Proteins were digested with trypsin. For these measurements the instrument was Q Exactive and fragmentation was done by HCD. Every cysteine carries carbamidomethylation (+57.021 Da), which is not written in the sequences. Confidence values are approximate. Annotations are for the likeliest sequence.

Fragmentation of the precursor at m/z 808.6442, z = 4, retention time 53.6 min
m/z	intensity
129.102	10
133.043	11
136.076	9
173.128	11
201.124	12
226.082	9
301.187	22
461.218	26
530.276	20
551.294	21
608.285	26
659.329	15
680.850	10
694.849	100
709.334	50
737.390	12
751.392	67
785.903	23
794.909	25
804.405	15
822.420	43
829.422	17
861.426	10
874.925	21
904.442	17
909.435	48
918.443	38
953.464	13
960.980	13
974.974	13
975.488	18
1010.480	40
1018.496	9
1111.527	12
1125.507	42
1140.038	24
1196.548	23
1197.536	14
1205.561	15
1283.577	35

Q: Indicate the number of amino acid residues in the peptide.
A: Residue count: 29.

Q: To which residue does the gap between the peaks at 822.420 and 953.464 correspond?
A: Gap of 131.044 observed, consistent with residue mass 131.040 for methionine (M).

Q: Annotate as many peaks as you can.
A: 301.187 [y3], 461.218 [y4], 608.285 [y5], 709.334 [y6], 822.420 [y7], 953.464 [y8], 1010.480 [y9], 1125.507 [y10], 1196.548 [y11], 1283.577 [y12], 551.294 [b9^2+], 659.329 [b11^2+], 694.849 [b12^2+], 751.392 [b13^2+], 794.909 [b14^2+], 530.276 [b14^3+], 874.925 [b15^2+], 918.443 [b16^2+], 974.974 [b17^2+], 1018.496 [b18^2+], 1111.527 [b20^2+], 1140.038 [b21^2+], 1205.561 [b22^2+], 129.102 [y1-18], 804.405 [y7-18], 785.903 [b14-18^2+], 909.435 [b16-18^2+], 173.128 [int LS-28], 201.124 [int LS], 133.043 [imm(C(cam))], 136.076 [imm(Y)]

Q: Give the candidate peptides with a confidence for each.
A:
1. RYRLPSNVDQ(+0.98)SALSCSLSADGMLTFCGPK 90%
2. RYRLPSN(+0.98)VDQSALSCSLSADGMLTFCGPK 10%
These differ only in where the modification sits.

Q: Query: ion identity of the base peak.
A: The peak at m/z 694.849 is assigned to b12^2+, which represents the first 12 residues (RYRLPSNVDQSA), charge 2+.

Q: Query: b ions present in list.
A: b9, b11, b12, b13, b14, b15, b16, b17, b18, b20, b21 and b22.

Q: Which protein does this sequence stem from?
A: Alpha-crystallin A chain (CRYAA, P02489), residues 117 to 145.